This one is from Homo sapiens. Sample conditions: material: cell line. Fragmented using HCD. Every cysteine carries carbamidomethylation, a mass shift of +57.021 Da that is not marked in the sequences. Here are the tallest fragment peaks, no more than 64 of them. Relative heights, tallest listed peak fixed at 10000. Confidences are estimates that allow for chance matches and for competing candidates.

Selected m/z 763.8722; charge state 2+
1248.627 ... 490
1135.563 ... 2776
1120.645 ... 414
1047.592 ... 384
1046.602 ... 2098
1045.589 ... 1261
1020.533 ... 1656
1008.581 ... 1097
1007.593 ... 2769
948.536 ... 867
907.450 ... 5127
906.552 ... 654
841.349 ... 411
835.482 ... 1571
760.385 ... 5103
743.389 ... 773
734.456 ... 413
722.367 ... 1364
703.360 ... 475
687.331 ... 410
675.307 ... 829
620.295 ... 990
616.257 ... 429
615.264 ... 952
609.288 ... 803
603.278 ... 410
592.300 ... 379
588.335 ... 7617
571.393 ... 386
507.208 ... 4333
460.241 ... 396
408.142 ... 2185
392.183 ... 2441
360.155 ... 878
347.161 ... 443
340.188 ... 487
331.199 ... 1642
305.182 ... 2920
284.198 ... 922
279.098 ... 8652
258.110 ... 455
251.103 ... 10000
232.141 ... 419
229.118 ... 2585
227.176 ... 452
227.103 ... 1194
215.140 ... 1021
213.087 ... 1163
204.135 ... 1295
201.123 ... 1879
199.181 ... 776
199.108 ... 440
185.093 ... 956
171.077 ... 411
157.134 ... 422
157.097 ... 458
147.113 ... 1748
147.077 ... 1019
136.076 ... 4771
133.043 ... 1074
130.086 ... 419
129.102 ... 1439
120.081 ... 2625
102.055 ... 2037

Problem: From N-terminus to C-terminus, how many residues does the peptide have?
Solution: The peptide is 14 residues long.

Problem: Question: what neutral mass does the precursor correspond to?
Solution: Evaluating 2 × (m/z − 1.00728) gives 1525.730 Da.

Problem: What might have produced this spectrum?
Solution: DYLDLFGDPSVTGK
Reliability: 99%

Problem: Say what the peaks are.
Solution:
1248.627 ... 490 ?
1135.563 ... 2776 y11
1120.645 ... 414 ?
1047.592 ... 384 ?
1046.602 ... 2098 ?
1045.589 ... 1261 ?
1020.533 ... 1656 y10
1008.581 ... 1097 ?
1007.593 ... 2769 ?
948.536 ... 867 ?
907.450 ... 5127 y9
906.552 ... 654 ?
841.349 ... 411 ?
835.482 ... 1571 ?
760.385 ... 5103 y8
743.389 ... 773 ?
734.456 ... 413 ?
722.367 ... 1364 ?
703.360 ... 475 y7
687.331 ... 410 ?
675.307 ... 829 ?
620.295 ... 990 b5
616.257 ... 429 ?
615.264 ... 952 ?
609.288 ... 803 ?
603.278 ... 410 ?
592.300 ... 379 a5
588.335 ... 7617 y6
571.393 ... 386 ?
507.208 ... 4333 b4
460.241 ... 396 ?
408.142 ... 2185 ?
392.183 ... 2441 b3
360.155 ... 878 ?
347.161 ... 443 ?
340.188 ... 487 ?
331.199 ... 1642 ?
305.182 ... 2920 y3
284.198 ... 922 ?
279.098 ... 8652 b2
258.110 ... 455 ?
251.103 ... 10000 a2
232.141 ... 419 ?
229.118 ... 2585 internal LD
227.176 ... 452 ?
227.103 ... 1194 ?
215.140 ... 1021 ?
213.087 ... 1163 internal DP
204.135 ... 1295 y2
201.123 ... 1879 internal VT
199.181 ... 776 ?
199.108 ... 440 ?
185.093 ... 956 internal PS
171.077 ... 411 ?
157.134 ... 422 ?
157.097 ... 458 internal PS-CO
147.113 ... 1748 y1
147.077 ... 1019 ?
136.076 ... 4771 immonium Y
133.043 ... 1074 ?
130.086 ... 419 y1-NH3
129.102 ... 1439 y1-H2O
120.081 ... 2625 immonium F
102.055 ... 2037 ?
Probable second peptide in the scan: YDEITATYLLLGR, 2+, precursor 764.41. Ions: y2 = 232.141, b3 = 408.142, y5 = 571.393, y6 = 734.456, y9 = 1007.593